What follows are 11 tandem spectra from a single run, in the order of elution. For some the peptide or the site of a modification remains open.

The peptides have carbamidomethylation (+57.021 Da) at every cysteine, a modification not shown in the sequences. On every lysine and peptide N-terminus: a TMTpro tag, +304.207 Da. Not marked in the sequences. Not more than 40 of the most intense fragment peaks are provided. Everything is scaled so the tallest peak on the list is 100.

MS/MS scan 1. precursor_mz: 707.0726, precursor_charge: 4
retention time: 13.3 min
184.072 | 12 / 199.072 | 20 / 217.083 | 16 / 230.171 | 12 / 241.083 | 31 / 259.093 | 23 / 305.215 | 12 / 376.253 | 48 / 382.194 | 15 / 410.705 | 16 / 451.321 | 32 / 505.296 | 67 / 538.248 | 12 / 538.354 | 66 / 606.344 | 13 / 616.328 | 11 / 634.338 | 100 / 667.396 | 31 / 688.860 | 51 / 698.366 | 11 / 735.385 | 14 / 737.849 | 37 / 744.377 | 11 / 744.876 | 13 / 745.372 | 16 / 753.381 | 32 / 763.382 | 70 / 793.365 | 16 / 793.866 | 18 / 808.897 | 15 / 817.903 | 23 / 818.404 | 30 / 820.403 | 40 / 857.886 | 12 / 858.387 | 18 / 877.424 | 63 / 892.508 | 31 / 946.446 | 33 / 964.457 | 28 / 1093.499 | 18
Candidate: AEEEGGSEEEGSDRS[+79.9663]PQESK (0.80); alternatively AEEEGGSEEEGS[+79.9663]DRSPQESK (0.20)
What each peak is for the first candidate:
| m/z | ion |
|---|---|
| 199.072 | internal SE-H2O |
| 217.083 | internal SE |
| 241.083 | internal EE-H2O |
| 259.093 | internal EE |
| 305.215 | tag ion |
| 376.253 | b1 |
| 451.321 | y1 |
| 505.296 | b2 |
| 538.354 | y2 |
| 606.344 | a3 |
| 616.328 | b3-H2O |
| 634.338 | b3 |
| 667.396 | y3 |
| 688.860 | y10-H3PO4(2+) |
| 735.385 | a4 |
| 737.849 | y10(2+) |
| 745.372 | b4-H2O |
| 753.381 | y11-H3PO4(2+) |
| 763.382 | b4 |
| 793.365 | y11-H2O(2+) |
| 793.866 | y11-H2O(2+) M+1 |
| 817.903 | y12-H3PO4(2+) |
| 818.404 | y12-H3PO4(2+) M+1 |
| 820.403 | b5 |
| 857.886 | y12-H2O(2+) |
| 858.387 | y12-H2O(2+) M+1 |
| 877.424 | b6 |
| 892.508 | y5 |
| 946.446 | b7-H2O |
| 964.457 | b7 |
| 1093.499 | b8 |

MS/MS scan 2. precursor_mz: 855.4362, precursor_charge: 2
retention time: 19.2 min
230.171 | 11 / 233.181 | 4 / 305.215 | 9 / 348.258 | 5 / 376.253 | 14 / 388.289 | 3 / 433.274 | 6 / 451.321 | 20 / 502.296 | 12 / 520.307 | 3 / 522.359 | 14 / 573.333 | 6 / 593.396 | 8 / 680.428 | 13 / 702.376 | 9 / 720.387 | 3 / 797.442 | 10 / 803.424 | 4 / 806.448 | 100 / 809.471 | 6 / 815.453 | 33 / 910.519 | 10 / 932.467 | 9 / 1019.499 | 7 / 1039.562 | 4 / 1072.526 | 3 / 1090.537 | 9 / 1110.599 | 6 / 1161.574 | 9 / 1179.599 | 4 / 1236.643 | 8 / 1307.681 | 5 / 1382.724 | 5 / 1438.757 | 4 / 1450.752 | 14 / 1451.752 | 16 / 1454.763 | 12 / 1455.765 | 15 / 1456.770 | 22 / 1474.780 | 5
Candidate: AGS[+79.9663]AETESAAK (0.99)
Calculated monoisotopic mass: 1708.8530 Da | Intensity explained: 63% | Cleavages seen: 10 of 10 | Order not fixed by the main ion series: none
What each peak is:
| m/z | ion |
|---|---|
| 305.215 | tag ion |
| 348.258 | a1 |
| 376.253 | b1 |
| 433.274 | b2 |
| 451.321 | y1 |
| 502.296 | b3-H3PO4 |
| 522.359 | y2 |
| 573.333 | b4-H3PO4 |
| 593.396 | y3 |
| 680.428 | y4 |
| 702.376 | b5-H3PO4 |
| 803.424 | b6-H3PO4 |
| 806.448 | precursor-H3PO4(2+) |
| 809.471 | y5 |
| 910.519 | y6 |
| 932.467 | b7-H3PO4 |
| 1019.499 | b8-H3PO4 |
| 1039.562 | y7 |
| 1090.537 | b9-H3PO4 |
| 1110.599 | y8 |
| 1161.574 | b10-H3PO4 |
| 1236.643 | y10-H3PO4 |

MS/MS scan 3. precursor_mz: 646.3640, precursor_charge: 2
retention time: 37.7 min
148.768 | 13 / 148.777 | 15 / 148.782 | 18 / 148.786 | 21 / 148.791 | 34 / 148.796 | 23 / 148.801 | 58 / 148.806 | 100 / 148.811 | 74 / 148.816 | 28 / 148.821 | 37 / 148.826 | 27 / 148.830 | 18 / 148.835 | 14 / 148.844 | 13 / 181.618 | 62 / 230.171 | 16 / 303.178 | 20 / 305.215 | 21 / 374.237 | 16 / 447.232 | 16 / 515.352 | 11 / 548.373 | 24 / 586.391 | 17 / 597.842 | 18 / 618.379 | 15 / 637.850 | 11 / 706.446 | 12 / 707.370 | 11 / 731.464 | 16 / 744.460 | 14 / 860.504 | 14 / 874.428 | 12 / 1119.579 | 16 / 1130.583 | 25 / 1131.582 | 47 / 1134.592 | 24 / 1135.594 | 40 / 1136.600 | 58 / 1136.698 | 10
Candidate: ALELEQER (0.35)
What each peak is:
| m/z | ion |
|---|---|
| 305.215 | tag ion |
| 618.379 | b3 |
| 637.850 | precursor-NH3(2+) |
| 731.464 | b4 |
| 860.504 | b5 |

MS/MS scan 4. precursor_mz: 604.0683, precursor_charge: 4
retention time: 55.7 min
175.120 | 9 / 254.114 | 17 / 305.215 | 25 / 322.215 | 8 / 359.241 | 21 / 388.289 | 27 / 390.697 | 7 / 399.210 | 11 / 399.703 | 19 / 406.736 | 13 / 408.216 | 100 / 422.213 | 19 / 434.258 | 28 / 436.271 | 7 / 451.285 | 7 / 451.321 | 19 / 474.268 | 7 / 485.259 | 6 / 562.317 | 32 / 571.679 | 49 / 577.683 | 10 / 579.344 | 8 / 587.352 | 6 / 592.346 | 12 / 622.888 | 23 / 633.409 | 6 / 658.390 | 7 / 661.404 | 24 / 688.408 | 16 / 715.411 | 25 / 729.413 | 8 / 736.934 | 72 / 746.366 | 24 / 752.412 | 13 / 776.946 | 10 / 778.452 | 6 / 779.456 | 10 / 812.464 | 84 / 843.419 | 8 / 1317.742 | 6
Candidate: EQDS[+79.9663]PPMKPGALDAIR (0.99)
Calculated monoisotopic mass: 2412.2369 Da | Intensity explained: 55% | Cleavages seen: 12 of 15 | Order not fixed by the main ion series: D3-P5, A14-I15
What each peak is:
| m/z | ion |
|---|---|
| 175.120 | y1 |
| 305.215 | tag ion |
| 359.241 | y3 |
| 406.736 | y8(2+) |
| 434.258 | b1 |
| 474.268 | y4 |
| 562.317 | b2 |
| 587.352 | y5 |
| 622.888 | y9(2+) |
| 658.390 | y6 |
| 661.404 | internal PMK |
| 688.408 | y10(2+) |
| 715.411 | y7 |
| 736.934 | y11(2+) |
| 746.366 | b4-H3PO4 |
| 752.412 | b8-H3PO4(2+) |
| 776.946 | y12-NH3(2+) |
| 812.464 | y8 |
| 843.419 | b5-H3PO4 |

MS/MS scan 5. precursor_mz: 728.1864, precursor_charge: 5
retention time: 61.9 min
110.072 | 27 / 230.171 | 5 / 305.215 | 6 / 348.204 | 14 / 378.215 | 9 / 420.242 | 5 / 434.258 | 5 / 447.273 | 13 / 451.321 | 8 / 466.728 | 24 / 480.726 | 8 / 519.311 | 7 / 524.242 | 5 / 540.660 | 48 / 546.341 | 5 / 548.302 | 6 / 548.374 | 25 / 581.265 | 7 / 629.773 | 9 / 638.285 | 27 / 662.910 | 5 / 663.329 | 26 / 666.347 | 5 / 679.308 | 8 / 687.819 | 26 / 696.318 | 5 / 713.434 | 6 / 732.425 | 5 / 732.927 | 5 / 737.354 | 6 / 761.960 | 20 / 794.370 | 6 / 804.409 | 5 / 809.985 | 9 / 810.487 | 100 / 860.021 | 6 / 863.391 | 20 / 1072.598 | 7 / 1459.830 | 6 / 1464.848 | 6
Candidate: ENDMS[+79.9663]PSNNVVPIHVPPTTENKPK (0.98)
Calculated monoisotopic mass: 3635.8840 Da | Intensity explained: 62% | Cleavages seen: 11 of 23 | Order not fixed by the main ion series: S5-H14, T19-K22
What each peak is:
| m/z | ion |
|---|---|
| 110.072 | imm(H) |
| 305.215 | tag ion |
| 348.204 | internal PIH |
| 434.258 | b1 |
| 447.273 | internal VPIH |
| 451.321 | y1 |
| 540.660 | y9(3+) |
| 548.302 | b2 |
| 548.374 | y2 |
| 662.910 | y6(2+) |
| 663.329 | b3 |
| 713.434 | y7(2+) |
| 761.960 | y8(2+) |
| 794.370 | b4 |
| 810.487 | y9(2+) |
| 860.021 | y10(2+) |
| 863.391 | b5-H3PO4 |

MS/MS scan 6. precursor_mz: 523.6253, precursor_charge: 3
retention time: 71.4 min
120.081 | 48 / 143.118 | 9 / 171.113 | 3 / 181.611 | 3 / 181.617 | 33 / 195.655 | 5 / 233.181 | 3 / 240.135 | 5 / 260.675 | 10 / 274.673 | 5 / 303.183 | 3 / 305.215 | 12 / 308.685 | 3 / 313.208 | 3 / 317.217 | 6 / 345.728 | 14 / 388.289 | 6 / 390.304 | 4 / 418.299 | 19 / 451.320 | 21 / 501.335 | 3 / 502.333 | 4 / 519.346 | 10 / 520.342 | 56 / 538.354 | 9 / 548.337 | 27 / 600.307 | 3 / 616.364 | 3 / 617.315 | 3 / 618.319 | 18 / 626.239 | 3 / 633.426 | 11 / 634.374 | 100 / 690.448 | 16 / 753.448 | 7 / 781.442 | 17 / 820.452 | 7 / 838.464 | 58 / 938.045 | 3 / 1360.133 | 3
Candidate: LTDFGLS[+79.9663]K (0.75); alternatively ITDFGLS[+79.9663]K (0.20)
What each peak is for the first candidate:
| m/z | ion |
|---|---|
| 120.081 | imm(F) |
| 143.118 | internal GL-CO |
| 171.113 | internal GL |
| 260.675 | y2-H3PO4(2+) |
| 305.215 | tag ion |
| 317.217 | y3-H3PO4(2+) |
| 345.728 | y4-H3PO4(2+) |
| 390.304 | a1 |
| 418.299 | b1 |
| 451.320 | y1 |
| 501.335 | b2-H2O |
| 519.346 | b2 |
| 520.342 | y2-H3PO4 |
| 600.307 | y2-H2O |
| 616.364 | b3-H2O |
| 618.319 | y2 |
| 633.426 | y3-H3PO4 |
| 634.374 | b3 |
| 690.448 | y4-H3PO4 |
| 753.448 | a4 |
| 781.442 | b4 |
| 820.452 | b5-H2O |
| 838.464 | b5 |

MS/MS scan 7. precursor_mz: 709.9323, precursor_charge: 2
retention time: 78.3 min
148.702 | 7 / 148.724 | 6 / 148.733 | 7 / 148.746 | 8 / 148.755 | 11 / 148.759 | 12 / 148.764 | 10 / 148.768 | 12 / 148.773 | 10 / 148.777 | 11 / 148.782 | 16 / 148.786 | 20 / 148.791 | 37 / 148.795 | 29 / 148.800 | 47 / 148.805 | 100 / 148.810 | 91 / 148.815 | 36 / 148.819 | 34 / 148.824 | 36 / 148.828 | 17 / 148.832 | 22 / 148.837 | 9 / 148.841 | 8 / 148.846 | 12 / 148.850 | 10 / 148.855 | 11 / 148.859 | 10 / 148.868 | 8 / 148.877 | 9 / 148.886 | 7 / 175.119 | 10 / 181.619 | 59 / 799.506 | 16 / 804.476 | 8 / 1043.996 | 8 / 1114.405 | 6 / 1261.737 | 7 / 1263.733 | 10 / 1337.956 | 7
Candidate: VTDAIVLLDR (0.55)
What each peak is:
| m/z | ion |
|---|---|
| 175.119 | y1 |
| 799.506 | y7 |
| 804.476 | b5 |

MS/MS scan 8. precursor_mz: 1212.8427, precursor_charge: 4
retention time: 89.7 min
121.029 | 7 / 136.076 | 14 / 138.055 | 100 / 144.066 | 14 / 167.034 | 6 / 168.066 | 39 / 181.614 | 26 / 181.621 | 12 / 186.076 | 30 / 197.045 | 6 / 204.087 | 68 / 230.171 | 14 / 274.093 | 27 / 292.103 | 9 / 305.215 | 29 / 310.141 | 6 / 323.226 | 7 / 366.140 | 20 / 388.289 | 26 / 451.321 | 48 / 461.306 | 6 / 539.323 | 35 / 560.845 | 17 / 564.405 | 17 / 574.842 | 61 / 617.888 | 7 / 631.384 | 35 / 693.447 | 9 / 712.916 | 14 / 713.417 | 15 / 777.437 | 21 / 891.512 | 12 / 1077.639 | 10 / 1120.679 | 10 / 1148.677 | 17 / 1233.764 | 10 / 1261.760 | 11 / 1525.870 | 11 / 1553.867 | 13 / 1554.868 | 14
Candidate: RFEIINAIYEPTEEECEWKPDEEDEVS[+79.9663]EELK (0.85)
Calculated monoisotopic mass: 4847.3234 Da | Intensity explained: 47% | Cleavages seen: 8 of 30 | Order not fixed by the main ion series: R1-N6, P11-E28
What each peak is:
| m/z | ion |
|---|---|
| 136.076 | imm(Y) |
| 305.215 | tag ion |
| 451.321 | y1 |
| 539.323 | b6(2+) |
| 564.405 | y2 |
| 574.842 | b7(2+) |
| 631.384 | b8(2+) |
| 693.447 | y3 |
| 712.916 | b9(2+) |
| 713.417 | b9(2+) M+1 |
| 777.437 | b10(2+) |
| 891.512 | y5-H3PO4 |
| 1077.639 | b6 |
| 1120.679 | a7 |
| 1148.677 | b7 |
| 1233.764 | a8 |
| 1261.760 | b8 |
| 1525.870 | a10 |
| 1553.867 | b10 |
| 1554.868 | b10 M+1 |

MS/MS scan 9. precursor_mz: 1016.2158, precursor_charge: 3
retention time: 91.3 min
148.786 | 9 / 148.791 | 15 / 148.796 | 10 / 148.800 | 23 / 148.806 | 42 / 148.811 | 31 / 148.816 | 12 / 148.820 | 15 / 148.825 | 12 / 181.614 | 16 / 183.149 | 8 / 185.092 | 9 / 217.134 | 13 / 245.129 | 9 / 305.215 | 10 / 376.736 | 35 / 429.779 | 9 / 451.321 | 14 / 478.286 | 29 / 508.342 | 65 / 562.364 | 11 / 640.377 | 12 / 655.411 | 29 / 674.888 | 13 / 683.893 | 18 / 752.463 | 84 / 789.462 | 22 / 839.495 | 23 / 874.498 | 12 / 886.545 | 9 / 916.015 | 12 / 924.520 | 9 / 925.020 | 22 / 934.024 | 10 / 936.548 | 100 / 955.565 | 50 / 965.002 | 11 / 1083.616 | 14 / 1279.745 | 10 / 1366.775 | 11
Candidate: TRPGAVS[+79.9663]PLNSPLSTTFPSPFGK (0.99)
Calculated monoisotopic mass: 3045.6186 Da | Intensity explained: 64% | Cleavages seen: 9 of 22 | Order not fixed by the main ion series: T1-R2, P3-V6, S7-T16
What each peak is:
| m/z | ion |
|---|---|
| 185.092 | internal SP |
| 217.134 | internal FP-CO |
| 245.129 | internal FP |
| 305.215 | tag ion |
| 376.736 | y4(2+) |
| 451.321 | y1 |
| 478.286 | b7-H3PO4(2+) |
| 508.342 | y2 |
| 562.364 | b2 |
| 640.377 | b10-H3PO4(2+) |
| 655.411 | y3 |
| 683.893 | b11-H3PO4(2+) |
| 752.463 | y4 |
| 839.495 | y5 |
| 886.545 | b6 |
| 936.548 | y6 |
| 955.565 | b7-H3PO4 |
| 1083.616 | y7 |
| 1279.745 | b10-H3PO4 |
| 1366.775 | b11-H3PO4 |

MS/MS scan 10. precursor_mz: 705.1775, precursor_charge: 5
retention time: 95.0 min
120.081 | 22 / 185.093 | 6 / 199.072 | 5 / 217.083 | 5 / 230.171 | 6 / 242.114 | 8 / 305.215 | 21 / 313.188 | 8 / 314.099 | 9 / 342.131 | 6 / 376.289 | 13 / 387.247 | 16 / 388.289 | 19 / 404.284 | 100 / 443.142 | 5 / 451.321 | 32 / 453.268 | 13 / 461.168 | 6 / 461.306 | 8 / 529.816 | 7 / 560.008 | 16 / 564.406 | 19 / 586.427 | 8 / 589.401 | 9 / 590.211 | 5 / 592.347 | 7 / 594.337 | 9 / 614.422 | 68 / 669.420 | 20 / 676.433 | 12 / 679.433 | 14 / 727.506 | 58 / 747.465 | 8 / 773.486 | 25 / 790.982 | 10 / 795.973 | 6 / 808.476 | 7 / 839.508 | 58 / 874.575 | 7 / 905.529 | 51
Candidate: VPLLFS[+79.9663]DEEDSEVPSGVKPEDLK (0.95)
Calculated monoisotopic mass: 3520.8411 Da | Intensity explained: 85% | Cleavages seen: 13 of 22 | Order not fixed by the main ion series: P2-L3, S6-V13, G16-V17
What each peak is:
| m/z | ion |
|---|---|
| 120.081 | imm(F) |
| 185.093 | internal PS |
| 199.072 | internal SE-H2O |
| 217.083 | internal SE |
| 242.114 | internal PSG |
| 305.215 | tag ion |
| 342.131 | internal PED |
| 376.289 | a1 |
| 404.284 | b1 |
| 451.321 | y1 |
| 453.268 | y5(2+) |
| 560.008 | y10(3+) |
| 564.406 | y2 |
| 586.427 | a3 |
| 589.401 | internal GVK |
| 614.422 | b3 |
| 669.420 | y6(2+) |
| 676.433 | internal SGVK |
| 679.433 | y3 |
| 727.506 | b4 |
| 747.465 | y8(2+) |
| 773.486 | internal PSGVK |
| 790.982 | y9(2+) |
| 808.476 | y4 |
| 839.508 | y10(2+) |
| 874.575 | b5 |
| 905.529 | y5 |

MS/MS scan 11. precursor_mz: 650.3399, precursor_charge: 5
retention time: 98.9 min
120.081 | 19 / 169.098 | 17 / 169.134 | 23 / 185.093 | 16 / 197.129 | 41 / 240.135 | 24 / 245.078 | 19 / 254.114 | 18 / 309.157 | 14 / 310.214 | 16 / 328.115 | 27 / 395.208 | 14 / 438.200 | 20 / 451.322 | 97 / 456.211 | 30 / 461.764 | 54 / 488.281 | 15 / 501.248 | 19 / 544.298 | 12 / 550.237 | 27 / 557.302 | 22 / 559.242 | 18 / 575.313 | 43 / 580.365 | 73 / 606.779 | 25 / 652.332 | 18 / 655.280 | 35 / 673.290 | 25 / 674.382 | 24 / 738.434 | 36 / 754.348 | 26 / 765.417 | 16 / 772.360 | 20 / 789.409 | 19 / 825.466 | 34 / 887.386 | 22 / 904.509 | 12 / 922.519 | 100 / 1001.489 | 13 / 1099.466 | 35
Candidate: GS[+79.9663]GSVDETLFALPAASEPVIPSSAEK (0.90)
Calculated monoisotopic mass: 3246.6558 Da | Intensity explained: 77% | Cleavages seen: 8 of 25 | Order not fixed by the main ion series: G1-S4, E7-I20, S23-A24
What each peak is:
| m/z | ion |
|---|---|
| 120.081 | imm(F) |
| 169.098 | internal PA |
| 169.134 | internal PV-CO |
| 185.093 | internal PS |
| 197.129 | internal PV |
| 240.135 | internal PAA |
| 245.078 | internal DE |
| 310.214 | internal PVI |
| 451.322 | y1 |
| 456.211 | internal PAASE |
| 461.764 | y6(2+) |
| 488.281 | b3-H3PO4 |
| 575.313 | b4-H3PO4 |
| 580.365 | y2 |
| 655.280 | b4-H2O |
| 673.290 | b4 |
| 674.382 | b5-H3PO4 |
| 738.434 | y4 |
| 754.348 | b5-H2O |
| 772.360 | b5 |
| 789.409 | b6-H3PO4 |
| 825.466 | y5 |
| 887.386 | b6 |
| 904.509 | y6-H2O |
| 922.519 | y6 |
| 1099.466 | b8-H2O |

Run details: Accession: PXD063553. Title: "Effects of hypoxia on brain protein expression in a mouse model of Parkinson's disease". The sample under study is from Mus musculus. The study tests whether chronic continuous hypoxia (11% oxygen) prevents neurodegeneration in a mouse Parkinson's disease model made by intrastriatal injection of alpha-synuclein preformed fibrils, with alpha-synuclein monomer as the control. Substantia nigra proteomes and phosphoproteomes from four groups (monomer or fibril injection, each under normoxia or hypoxia) were quantified by TMTpro multiplexing. The sample: strain: C57BL/6J; material: substantia nigra; extract: phosphopeptide enrichment (Fe-NTA); method: TMTpro multiplex, Orbitrap LC-MS/MS; mixed conditions: alpha-synuclein monomer or preformed fibril injection, normoxia (21% oxygen) or hypoxia (11% oxygen). Digestion was done with trypsin. Fragment ions were generated by HCD.